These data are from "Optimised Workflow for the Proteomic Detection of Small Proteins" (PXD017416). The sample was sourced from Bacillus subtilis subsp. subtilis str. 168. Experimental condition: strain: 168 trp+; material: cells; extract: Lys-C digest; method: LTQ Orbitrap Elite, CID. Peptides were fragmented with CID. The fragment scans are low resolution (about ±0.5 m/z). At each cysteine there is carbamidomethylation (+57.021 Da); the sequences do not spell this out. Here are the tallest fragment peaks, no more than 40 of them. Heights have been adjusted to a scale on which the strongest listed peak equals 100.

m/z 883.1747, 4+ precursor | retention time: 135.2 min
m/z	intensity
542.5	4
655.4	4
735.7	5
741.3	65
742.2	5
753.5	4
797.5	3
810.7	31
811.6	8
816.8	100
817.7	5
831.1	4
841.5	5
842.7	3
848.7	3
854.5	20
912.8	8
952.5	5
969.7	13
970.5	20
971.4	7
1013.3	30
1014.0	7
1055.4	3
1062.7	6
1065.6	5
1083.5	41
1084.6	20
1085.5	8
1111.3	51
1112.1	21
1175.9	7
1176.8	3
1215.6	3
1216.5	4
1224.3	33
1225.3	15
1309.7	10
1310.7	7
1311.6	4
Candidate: EHTACEIELPEPVSNGFPDVDTSIDFDVLRK [fairly confident]
Monoisotopic mass: 3528.6719 Da
Error: -0.6 ppm
Matched intensity: 77%
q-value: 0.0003
Order not fixed by the main ion series: E1-I7, P10-E11, P12-V13, G16-K31
Fragment assignments:
mz,ion
816.8,y22+++
741.3,y20+++
1111.3,y20++
1083.5,b9+
1224.3,y22++
810.7,y14++ or y22-H2O+++
1013.3,y18++
970.5,b8+
1084.6,b9+ M+1
969.7,y17++
1309.7,b11+
912.8,y16++
1310.7,b11+ M+1
971.4,b8+ M+1
1065.6,b9-H2O+
841.5,b7+
952.5,b8-H2O+
542.5,b9++
842.7,b7+ M+1